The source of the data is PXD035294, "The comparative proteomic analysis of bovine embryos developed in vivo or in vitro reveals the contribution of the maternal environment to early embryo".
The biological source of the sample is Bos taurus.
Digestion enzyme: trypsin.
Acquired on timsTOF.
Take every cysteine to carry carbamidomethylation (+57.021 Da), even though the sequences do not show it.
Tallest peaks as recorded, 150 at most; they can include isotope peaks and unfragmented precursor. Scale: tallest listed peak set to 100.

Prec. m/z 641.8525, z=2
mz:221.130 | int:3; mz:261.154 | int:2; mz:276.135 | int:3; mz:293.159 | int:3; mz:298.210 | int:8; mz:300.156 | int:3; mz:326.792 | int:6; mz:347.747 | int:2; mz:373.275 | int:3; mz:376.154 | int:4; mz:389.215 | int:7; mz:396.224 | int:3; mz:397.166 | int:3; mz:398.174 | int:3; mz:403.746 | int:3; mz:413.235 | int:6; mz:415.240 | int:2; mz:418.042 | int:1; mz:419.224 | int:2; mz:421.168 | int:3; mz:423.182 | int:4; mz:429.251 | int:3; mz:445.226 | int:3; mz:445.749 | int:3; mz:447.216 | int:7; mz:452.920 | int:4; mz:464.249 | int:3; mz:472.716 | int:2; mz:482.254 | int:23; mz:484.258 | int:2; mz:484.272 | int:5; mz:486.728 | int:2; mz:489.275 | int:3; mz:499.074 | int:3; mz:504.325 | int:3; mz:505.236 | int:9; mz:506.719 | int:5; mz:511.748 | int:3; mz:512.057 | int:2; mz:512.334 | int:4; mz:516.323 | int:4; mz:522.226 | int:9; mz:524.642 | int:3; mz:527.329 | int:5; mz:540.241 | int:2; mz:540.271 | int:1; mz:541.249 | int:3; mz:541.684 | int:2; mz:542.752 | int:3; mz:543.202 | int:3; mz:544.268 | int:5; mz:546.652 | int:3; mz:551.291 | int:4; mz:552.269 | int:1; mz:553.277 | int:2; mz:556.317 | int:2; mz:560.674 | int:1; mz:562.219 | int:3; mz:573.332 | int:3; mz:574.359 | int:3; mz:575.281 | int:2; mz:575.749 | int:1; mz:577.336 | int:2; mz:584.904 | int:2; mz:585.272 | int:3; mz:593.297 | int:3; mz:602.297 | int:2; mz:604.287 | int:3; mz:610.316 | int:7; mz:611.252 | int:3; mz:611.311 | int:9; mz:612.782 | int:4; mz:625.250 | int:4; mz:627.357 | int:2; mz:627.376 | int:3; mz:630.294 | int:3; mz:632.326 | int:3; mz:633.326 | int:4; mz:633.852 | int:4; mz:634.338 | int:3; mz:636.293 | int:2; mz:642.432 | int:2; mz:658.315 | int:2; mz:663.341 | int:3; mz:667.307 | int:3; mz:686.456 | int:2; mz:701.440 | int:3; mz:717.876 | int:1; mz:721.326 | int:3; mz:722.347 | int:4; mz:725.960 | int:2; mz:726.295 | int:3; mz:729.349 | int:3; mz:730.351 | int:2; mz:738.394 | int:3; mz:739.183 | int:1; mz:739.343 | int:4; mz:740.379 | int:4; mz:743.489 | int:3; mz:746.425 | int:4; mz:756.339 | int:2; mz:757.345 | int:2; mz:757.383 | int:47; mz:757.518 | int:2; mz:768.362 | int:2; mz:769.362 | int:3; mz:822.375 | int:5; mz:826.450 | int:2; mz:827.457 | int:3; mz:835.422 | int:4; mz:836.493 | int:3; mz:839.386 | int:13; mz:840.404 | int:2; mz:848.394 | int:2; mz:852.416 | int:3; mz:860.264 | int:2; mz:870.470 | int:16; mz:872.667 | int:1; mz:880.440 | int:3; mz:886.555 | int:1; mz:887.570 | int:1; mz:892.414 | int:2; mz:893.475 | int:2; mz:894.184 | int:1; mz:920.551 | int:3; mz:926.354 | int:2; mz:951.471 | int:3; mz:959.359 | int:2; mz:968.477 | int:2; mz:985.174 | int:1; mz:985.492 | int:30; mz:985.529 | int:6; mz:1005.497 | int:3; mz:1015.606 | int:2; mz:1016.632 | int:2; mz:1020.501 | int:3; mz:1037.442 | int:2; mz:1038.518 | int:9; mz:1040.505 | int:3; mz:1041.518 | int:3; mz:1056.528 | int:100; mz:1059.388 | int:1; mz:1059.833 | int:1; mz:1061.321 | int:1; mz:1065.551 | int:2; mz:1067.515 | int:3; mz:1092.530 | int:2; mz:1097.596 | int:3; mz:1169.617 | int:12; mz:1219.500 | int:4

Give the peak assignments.
482.25 → y(4)+
610.32 → y(5)+ +Q
757.38 → y(6)+ +F
870.47 → y(7)+ +I
985.49 → y(8)+ +D
1056.53 → y(9)+ +A
1169.62 → y(10)+ +I
298.21 → b(3)+ +IIA
413.24 → b(4)+ +D
1065.55 → b(9)+
464.25 → y(4)-H2O+
1038.52 → y(9)-H2O+
300.16 → int(IAD)
389.22 → int(IFQ)
540.24 → int(FQYT)

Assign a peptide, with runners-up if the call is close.
IIADIFQYTAK
Confidence in the match: secure

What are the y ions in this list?
y4, y5, y6, y7, y8, y9 and y10.